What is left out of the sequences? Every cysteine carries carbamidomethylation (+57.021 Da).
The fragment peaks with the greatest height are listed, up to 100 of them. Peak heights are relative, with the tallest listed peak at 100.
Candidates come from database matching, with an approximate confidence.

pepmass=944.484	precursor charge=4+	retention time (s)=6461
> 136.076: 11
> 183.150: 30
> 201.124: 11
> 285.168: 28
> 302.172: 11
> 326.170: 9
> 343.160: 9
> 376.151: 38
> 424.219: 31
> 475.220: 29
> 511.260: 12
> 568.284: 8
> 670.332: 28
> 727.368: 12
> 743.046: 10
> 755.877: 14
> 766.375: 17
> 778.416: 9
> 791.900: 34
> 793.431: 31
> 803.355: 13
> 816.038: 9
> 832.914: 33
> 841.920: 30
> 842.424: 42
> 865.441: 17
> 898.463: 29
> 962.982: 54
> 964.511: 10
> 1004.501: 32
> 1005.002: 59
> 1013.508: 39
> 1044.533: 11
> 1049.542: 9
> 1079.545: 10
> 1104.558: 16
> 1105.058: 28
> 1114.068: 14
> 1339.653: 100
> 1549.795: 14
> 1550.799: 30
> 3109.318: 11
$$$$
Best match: RQPEGPKPGFMVEGATLETVTPIPYDVVNDLKGGY, probability 99%
Explained intensity: 81% | Bonds covered: 17 of 34 | Protein's organism: Cajanus cajan | Order not fixed by the main ion series: R1-Q2, P3-E4, P6-K7, P8-E13, A15-T16, V20-T21, P22-I23, P24-Y25, N29-L31, K32-Y35
Ions assigned: 424.219 is y4+; 766.375 is y7+; 865.441 is y8+; 964.511 is y9+; 1079.545 is y10+; 1339.653 is y12+; 670.332 is y12++; 1549.795 is y14+; 285.168 is b2+; 511.260 is b4+; 568.284 is b5+; 793.431 is b7+; 727.368 is b13++; 755.877 is b14++; 841.920 is b16++; 898.463 is b17++; 962.982 is b18++; 1013.508 is b19++; 832.914 is b16-H2O++; 1004.501 is b19-H2O++; 1005.002 is b19-NH3++; 1104.558 is b21-H2O++; 1105.058 is b21-NH3++; 201.124 is internal TV; 302.172 is internal TVT; 343.160 is internal NDL; 376.151 is internal PYD; 475.220 is internal PYDV; 136.076 is Imm-Y; 842.424 is b16++ 13C

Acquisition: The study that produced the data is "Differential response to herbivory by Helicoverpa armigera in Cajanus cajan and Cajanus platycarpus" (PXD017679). Material from Cajanus cajan was analysed. Proteolysis was carried out with trypsin. Mass spectrometer: Q Exactive HF.